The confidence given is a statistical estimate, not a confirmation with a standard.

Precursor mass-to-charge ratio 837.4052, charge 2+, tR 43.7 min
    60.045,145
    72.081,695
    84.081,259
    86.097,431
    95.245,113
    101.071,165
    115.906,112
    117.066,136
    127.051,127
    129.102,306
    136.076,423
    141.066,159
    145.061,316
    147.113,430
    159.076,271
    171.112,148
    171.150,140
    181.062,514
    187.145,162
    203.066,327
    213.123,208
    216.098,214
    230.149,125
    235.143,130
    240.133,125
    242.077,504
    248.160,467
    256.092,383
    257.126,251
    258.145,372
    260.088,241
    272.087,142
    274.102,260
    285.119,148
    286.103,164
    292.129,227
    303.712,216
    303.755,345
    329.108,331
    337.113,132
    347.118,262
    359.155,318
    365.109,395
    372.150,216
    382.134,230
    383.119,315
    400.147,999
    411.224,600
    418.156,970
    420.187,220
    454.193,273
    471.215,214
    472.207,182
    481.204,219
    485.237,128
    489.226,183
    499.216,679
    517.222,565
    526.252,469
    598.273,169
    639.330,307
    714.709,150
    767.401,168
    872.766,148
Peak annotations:
147.113 y1 +K
248.160 y2 +T
411.224 y3 +Y
526.252 y4 +D
639.330 y5 +L
767.401 y6 +Q
145.061 b2 +GS
260.088 b3 +D
347.118 b4 +S
418.156 b5 +A
517.222 b6 +V
129.102 y1-H2O
230.149 y2-H2O
127.051 b2-H2O
242.077 b3-H2O
329.108 b4-H2O
400.147 b5-H2O
499.216 b6-H2O
117.066 a2
141.066 int SA-H2O
159.076 int SA
171.112 int AV
203.066 int SD
240.133 int SAV-H2O
256.092 int DSA-H2O
257.126 int QQ
258.145 int SAV
274.102 int DSA
292.129 int YQ
420.187 int YQQ
485.237 int QQLD
60.045 imm(S)
72.081 imm(V)
84.081 imm(K-NH3)
86.097 imm(L/I)
101.071 imm(Q)
136.076 imm(Y)
Putative IDs:
1. GSDSAVVYQQLDYTK 99%
Elemental formula: C73H112N18O27 | Theoretical neutral mass: 1672.7944 Da | Precursor error: +0.8 ppm | Explained intensity: 69% | Cleavages seen: 11 of 14 | Protein: D-lactate dehydrogenase (FTRO_0060350, A0A3F3HFV6) | Location: 45-59 | Species: Fructobacillus tropaeoli

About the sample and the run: The biological source of the sample is Fructobacillus tropaeoli. The sample: strain: CRL 2034; material: cell-free extract; medium: MRSf; time: 24 h growth; extract: size-exclusion chromatography selenium peak fraction, trypsin digest. Proteins were subjected to digestion with trypsin. Fragmentation: HCD; instrument: Q Exactive HF.